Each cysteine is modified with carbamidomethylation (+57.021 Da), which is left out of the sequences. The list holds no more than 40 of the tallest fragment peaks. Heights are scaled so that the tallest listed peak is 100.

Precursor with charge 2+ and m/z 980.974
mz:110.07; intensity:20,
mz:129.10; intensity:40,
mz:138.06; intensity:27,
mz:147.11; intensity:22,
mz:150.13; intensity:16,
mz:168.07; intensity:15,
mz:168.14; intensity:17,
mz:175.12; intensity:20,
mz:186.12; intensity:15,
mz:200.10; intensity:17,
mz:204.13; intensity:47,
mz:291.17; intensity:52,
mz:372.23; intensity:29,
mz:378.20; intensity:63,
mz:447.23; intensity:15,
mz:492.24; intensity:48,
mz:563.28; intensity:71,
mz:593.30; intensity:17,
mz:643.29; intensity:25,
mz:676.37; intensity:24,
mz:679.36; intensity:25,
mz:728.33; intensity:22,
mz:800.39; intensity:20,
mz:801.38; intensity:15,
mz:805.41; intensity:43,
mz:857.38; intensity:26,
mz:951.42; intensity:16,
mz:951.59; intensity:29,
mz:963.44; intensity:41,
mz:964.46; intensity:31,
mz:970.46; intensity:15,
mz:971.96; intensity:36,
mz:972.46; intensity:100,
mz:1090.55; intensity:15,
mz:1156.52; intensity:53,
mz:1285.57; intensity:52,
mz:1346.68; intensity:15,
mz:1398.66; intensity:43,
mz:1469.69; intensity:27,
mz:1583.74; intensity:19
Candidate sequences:
1. AQQERDELADEIANSSGK (0.99)
PTMs: none
Chemical formula: C78H129N25O34
Theoretical neutral mass: 1959.9134 Da
Share of listed intensity explained: 69%
Cleavages seen: 12 of 17
Protein match: Myosin-9 (MYH9, P35579)
Residues: 1699-1716
Neutral mass: 1959.933 Da
Cleavage: one end was not made by the enzyme
Residues the ladder does not order: A1-Q2, Q3-D6, A9-D10
Assigned peaks: y1-H2O at 129.10, y1 at 147.11, y2-H2O at 186.12, b2 at 200.10, y2 at 204.13, y3 at 291.17, y4 at 378.20, y5 at 492.24, y6 at 563.28, b11²⁺ at 643.29, y7 at 676.37, b6 at 728.33, y8 at 805.41, b7 at 857.38, b8 at 970.46, prec-H2O²⁺ at 971.96, prec-NH3²⁺ at 972.46, b10 at 1156.52, b11 at 1285.57, b12 at 1398.66, b13 at 1469.69, b14 at 1583.74

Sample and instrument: The origin of the sample is Homo sapiens. Sample conditions: strain: SK-MEL-103; material: cells; treatment: bait: FLAG-S-NRAS Q61R; extract: tandem affinity purification (anti-FLAG then S-protein). The proteins underwent trypsin digestion. How were the spectra acquired? On Q Exactive, using HCD.